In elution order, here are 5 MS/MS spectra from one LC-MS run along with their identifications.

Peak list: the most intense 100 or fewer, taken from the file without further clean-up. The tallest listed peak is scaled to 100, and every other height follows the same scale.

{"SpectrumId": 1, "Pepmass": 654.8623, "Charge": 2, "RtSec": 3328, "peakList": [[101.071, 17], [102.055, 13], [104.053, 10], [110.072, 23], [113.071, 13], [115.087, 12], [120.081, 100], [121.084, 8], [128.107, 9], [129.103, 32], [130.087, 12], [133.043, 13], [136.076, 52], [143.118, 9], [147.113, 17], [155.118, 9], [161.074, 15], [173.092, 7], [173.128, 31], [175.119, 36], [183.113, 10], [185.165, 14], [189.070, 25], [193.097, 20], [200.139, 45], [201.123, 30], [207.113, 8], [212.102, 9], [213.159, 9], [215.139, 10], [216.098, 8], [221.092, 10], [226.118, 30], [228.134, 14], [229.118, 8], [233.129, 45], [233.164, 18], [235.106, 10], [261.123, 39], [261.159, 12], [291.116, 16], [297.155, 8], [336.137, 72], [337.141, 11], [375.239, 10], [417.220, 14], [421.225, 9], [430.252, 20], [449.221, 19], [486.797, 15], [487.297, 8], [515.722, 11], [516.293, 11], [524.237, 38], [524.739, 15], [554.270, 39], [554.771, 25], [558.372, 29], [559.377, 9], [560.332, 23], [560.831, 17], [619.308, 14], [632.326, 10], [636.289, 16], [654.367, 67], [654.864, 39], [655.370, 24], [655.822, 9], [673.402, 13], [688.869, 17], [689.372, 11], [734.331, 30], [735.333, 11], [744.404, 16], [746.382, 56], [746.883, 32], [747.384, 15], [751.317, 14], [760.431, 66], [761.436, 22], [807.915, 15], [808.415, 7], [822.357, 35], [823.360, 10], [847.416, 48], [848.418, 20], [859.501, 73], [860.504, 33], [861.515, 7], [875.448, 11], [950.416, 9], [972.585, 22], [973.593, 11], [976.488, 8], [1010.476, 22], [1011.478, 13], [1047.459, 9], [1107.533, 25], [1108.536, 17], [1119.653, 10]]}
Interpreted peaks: imm. M 104.053; imm. F 120.081; imm. F iso1 121.084; a2+ 161.074; y1+ 175.119; b2+ 189.070; b3+ 336.137; b3+ iso1 337.141; a4+ 421.225; y8++ 430.252; b4+ 449.221; y9++ 486.797; y9++ iso1 487.297; y5+ 558.372; y5+ iso1 559.377; y10++ 560.332; y10++ iso1 560.831; y6+ 673.402; y7+ 760.431; y7+ iso1 761.436; y8+ 859.501; y8+ iso1 860.504; y8+ iso2 861.515; y9+ 972.585; y9+ iso1 973.593; y10+ 1119.653
Hits: {"GMFIVSDKGVVR via the M+1 peak": "99%"}
Stretches of unproven order: G1-M2, K8-V11

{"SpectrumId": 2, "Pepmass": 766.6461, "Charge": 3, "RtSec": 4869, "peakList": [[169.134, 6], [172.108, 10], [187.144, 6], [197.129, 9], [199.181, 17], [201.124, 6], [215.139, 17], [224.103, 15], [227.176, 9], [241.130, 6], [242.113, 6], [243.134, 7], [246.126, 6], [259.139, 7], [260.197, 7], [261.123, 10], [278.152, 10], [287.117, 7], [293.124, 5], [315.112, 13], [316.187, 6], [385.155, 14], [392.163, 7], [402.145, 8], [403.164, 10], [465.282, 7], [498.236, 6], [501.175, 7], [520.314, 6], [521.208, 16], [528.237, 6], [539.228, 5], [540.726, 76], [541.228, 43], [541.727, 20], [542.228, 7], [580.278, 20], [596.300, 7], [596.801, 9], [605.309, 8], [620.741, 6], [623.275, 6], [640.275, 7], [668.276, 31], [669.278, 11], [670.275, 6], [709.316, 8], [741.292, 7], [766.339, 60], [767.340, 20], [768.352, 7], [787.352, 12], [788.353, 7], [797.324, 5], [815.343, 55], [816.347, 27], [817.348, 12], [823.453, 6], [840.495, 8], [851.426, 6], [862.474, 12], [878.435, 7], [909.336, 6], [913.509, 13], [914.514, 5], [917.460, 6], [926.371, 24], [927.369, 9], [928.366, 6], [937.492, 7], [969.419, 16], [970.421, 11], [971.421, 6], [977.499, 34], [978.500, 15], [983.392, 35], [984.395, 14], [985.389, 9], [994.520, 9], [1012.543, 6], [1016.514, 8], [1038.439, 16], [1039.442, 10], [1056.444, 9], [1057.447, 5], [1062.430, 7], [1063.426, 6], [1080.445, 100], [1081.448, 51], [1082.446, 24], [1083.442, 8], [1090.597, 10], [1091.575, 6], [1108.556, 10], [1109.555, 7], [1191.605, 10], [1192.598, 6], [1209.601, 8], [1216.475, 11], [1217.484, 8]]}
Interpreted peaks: int(PGS-H2O) 224.103; int(PGS) 242.113; y2-NH3+ 261.123; y2+ 278.152; int(C[+57.0215]PG) 315.112; int(PYM) 392.163; int(PGSC[+57.0215]) 402.145; int(PGC[+57.0215]GE) 501.175; int(PYME) 521.208; b4+ 539.228; y10++ 540.726; y10++ iso1 541.228; y10++ iso2 541.727; y10++ iso3 542.228; y5+ 580.278; y11++ 620.741; a5+ 640.275; b5+ 668.276; b5+ iso1 669.278; b5+ iso2 670.275; y6+ 709.316; y14++ 741.292; a6+ 787.352; a6+ iso1 788.353; b6-H2O+ 797.324; b6+ 815.343; b6+ iso1 816.347; b6+ iso2 817.348; y8-NH3+ 909.336; y8+ 926.371; y8+ iso1 927.369; y8+ iso2 928.366; b8+ 969.419; b8+ iso1 970.421; b8+ iso2 971.421; y9+ 983.392; y9+ iso1 984.395; y9+ iso2 985.389; b9-H2O+ 1038.439; b9-H2O+ iso1 1039.442; b9+ 1056.444; b9+ iso1 1057.447; y10-H2O+ 1062.430; y10-H2O+ iso1 1063.426; y10+ 1080.445; y10+ iso1 1081.448; y10+ iso2 1082.446; y10+ iso3 1083.442; b10+ 1216.475; b10+ iso1 1217.484
Hits: {"FPYMEFPGSC[+57.0215]PGC[+57.0215]GESNTMK via the M+2 peak": "98%"}
Stretches of unproven order: F1-M4, P7-G8, C13-G14, S16-T18, M19-K20

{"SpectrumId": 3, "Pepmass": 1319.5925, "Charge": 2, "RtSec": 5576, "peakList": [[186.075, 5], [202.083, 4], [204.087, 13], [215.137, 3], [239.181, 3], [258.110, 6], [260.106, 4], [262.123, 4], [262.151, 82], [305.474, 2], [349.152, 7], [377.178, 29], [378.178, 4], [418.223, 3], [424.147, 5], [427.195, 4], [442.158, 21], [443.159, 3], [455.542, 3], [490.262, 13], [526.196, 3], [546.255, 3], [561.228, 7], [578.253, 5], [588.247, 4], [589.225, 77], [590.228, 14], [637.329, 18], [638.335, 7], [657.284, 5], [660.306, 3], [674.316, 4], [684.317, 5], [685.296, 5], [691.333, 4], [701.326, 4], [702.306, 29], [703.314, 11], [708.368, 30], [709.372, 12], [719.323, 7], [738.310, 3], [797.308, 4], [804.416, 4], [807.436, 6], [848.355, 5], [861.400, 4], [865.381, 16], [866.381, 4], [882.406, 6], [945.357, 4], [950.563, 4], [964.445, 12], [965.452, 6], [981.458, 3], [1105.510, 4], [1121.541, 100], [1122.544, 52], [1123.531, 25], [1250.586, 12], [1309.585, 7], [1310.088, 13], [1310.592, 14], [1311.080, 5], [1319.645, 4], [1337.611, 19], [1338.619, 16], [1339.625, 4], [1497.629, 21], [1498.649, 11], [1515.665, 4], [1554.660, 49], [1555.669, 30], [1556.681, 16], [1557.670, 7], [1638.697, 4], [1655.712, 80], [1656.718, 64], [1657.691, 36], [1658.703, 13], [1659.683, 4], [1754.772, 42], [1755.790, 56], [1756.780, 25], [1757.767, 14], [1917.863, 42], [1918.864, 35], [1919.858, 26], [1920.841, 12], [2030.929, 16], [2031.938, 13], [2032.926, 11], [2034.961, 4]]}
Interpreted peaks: int(SN) 202.083; b2+ 258.110; int(C[+57.0215]V) 260.106; y2+ 262.151; int(SNF) 349.152; y3+ 377.178; y3+ iso1 378.178; b4-NH3+ 442.158; b4-NH3+ iso1 443.159; y4+ 490.262; b5-H2O+ 588.247; b5-NH3+ 589.225; b5-NH3+ iso1 590.228; y5+ 637.329; y5+ iso1 638.335; y12-H2O++ 660.306; y6-NH3+ 691.333; b6-H2O+ 701.326; b6-NH3+ 702.306; b6-NH3+ iso1 703.314; y6+ 708.368; y6+ iso1 709.372; b6+ 719.323; y7+ 807.436; b7-NH3+ 865.381; b7-NH3+ iso1 866.381; b7+ 882.406; b8-NH3+ 964.445; b8-NH3+ iso1 965.452; b8+ 981.458; y10+ 1121.541; y10+ iso1 1122.544; y11+ 1250.586; parent-H2O++ 1309.585; parent-NH3++ 1310.088; parent-NH3++ iso1 1310.592; y12+ 1337.611; y12+ iso1 1338.619; y12+ iso2 1339.625; y13+ 1497.629; b13+ 1515.665; y14+ 1554.660; y14+ iso1 1555.669; y14+ iso2 1556.681; y15-NH3+ 1638.697; y15+ 1655.712; y15+ iso1 1656.718; y16+ 1754.772; y16+ iso1 1755.790; y16+ iso2 1756.780; y17+ 1917.863; y17+ iso1 1918.864; y17+ iso2 1919.858; y18+ 2030.929; y18+ iso1 2031.938; y18+ iso2 2032.926
Hits: {"QESNFLYVTGC[+57.0215]SEPGC[+57.0215]VAFIDSR via the M+2 peak": "99%"}
Stretches of unproven order: Q1-E2, S3-F5, P14-C16, S22-R23

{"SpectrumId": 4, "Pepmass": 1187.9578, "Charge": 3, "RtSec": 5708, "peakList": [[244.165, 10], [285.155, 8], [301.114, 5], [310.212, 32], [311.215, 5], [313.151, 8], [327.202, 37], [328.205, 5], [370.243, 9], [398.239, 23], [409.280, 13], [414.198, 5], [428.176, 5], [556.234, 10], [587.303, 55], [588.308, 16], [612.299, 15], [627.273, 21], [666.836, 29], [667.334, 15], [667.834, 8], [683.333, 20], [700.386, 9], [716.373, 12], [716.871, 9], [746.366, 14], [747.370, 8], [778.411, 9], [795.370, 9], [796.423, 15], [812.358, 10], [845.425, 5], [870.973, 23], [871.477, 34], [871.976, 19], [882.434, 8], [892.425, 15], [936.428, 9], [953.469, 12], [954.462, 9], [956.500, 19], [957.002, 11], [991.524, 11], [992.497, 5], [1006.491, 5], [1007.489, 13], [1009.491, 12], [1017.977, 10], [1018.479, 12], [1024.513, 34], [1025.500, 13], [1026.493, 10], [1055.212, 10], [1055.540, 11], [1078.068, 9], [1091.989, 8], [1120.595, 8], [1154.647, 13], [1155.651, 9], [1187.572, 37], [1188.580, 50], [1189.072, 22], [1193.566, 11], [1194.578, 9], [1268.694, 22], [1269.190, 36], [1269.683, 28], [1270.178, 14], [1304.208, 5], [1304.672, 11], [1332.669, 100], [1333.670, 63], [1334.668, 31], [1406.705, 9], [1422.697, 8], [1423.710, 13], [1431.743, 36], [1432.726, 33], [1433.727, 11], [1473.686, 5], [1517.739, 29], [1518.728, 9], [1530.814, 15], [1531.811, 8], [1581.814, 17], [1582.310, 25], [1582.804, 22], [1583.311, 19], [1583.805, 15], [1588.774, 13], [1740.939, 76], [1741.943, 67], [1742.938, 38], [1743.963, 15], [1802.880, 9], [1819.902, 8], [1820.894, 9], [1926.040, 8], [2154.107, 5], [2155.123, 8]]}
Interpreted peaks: y5-H2O++ 285.155; int(GGDA) 301.114; int(PLV) 310.212; int(PLV) iso1 311.215; b3+ 327.202; b3+ iso1 328.205; a4+ 370.243; b4+ 398.239; int(PLVV) 409.280; int(PSDQ) 428.176; int(PSDQQ) 556.234; y5+ 587.303; y5+ iso1 588.308; int(PSDQQA) 627.273; y11++ 666.836; y11++ iso1 667.334; y11++ iso2 667.834; y6+ 700.386; y12++ 716.373; y12++ iso1 716.871; int(PDEYKI) 746.366; int(PDEYKI) iso1 747.370; y15++ 870.973; y15++ iso1 871.477; y15++ iso2 871.976; b9+ 953.469; b10-H2O+ 1006.491; b10-NH3+ 1007.489; b10+ 1024.513; y9+ 1120.595; y24++ 1268.694; y24++ iso1 1269.190; y24++ iso2 1269.683; y24++ iso3 1270.178; y25++ 1304.208; y11+ 1332.669; y11+ iso1 1333.670; y11+ iso2 1334.668; y12+ 1431.743; y13+ 1530.814; y13+ iso1 1531.811; y30++ 1581.814; y30++ iso1 1582.310; y30++ iso2 1582.804; y30++ iso3 1583.311; y15+ 1740.939; y15+ iso1 1741.943; y15+ iso2 1742.938; b19-NH3+ 1802.880; b19+ 1819.902; b19+ iso1 1820.894; y20+ 2154.107; y20+ iso1 2155.123
Hits: {"LVNAPSDQQAPATIGGDALPLVVPDEYKIPDEVK via the M+2 peak": "99%"}
Stretches of unproven order: L1-N3, P5-Q9, P11-I14, G15-L19, P20-L21, P24-D25, E26-K28, P30-K34

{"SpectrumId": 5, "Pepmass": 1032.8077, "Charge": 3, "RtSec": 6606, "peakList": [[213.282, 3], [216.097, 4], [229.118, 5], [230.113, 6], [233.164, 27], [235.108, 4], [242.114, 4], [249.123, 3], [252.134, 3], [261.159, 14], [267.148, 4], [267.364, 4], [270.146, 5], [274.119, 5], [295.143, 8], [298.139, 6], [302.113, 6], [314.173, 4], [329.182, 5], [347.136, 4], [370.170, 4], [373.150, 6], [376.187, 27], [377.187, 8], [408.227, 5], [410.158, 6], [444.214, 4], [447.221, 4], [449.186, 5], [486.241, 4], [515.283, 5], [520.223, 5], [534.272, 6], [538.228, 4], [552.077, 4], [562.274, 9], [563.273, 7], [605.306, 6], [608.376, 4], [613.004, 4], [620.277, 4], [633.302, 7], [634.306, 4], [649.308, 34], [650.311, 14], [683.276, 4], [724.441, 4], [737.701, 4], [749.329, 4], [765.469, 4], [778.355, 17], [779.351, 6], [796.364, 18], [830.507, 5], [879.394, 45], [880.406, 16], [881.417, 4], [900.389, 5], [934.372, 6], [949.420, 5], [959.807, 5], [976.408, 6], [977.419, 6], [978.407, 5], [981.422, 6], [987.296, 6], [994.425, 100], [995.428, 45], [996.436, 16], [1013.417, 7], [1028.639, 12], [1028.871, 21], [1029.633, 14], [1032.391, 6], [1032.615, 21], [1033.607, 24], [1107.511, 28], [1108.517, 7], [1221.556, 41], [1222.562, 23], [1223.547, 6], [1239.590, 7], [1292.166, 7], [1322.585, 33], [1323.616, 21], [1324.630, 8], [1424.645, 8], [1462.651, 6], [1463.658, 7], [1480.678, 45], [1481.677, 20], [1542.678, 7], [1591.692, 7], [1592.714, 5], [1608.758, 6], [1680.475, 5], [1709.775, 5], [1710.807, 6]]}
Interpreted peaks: int(TN) 216.097; int(ID) 229.118; int(TQ) 230.113; a2+ 233.164; int(AY) 235.108; int(FT) 249.123; b2+ 261.159; int(DW-CO) 274.119; int(DW) 302.113; int(SLQ) 329.182; int(DWA) 373.150; b3+ 376.187; int(FDW) 449.186; int(FDWA) 520.223; a4+ 534.272; b4+ 562.274; b4+ iso1 563.273; a5+ 605.306; b5+ 633.302; b5+ iso1 634.306; y5+ 649.308; y5+ iso1 650.311; y6+ 778.355; b6+ 796.364; y7+ 879.394; y8-H2O+ 976.408; y8-H2O+ iso1 977.419; y8+ 994.425; y8+ iso1 995.428; y8+ iso2 996.436; y9+ 1107.511; y9+ iso1 1108.517; y10+ 1221.556; y10+ iso1 1222.562; y21-NH3++ 1223.547; b10+ 1239.590; y11+ 1322.585; y13-H2O+ 1462.651; y13-NH3+ 1463.658; y13+ 1480.678; y13+ iso1 1481.677; y14-NH3+ 1591.692; y14+ 1608.758; y15+ 1709.775
Hits: {"LFDWAYDSLQFTQGTTNIDTESC[+57.0215]NLR via the M+1 peak": "99%"}
Stretches of unproven order: L1-F2, D7-Q10, G14-T15, S22-R26

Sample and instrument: The sample originates from Giardia lamblia ATCC 50803. Sample details: material: trophozoite cells; medium: TYI-S-33; strain: WB-C6; genotype: parental, metronidazole sensitive. Proteolysis was carried out with trypsin. Spectra were acquired by HCD fragmentation; the instrument was Q Exactive Plus.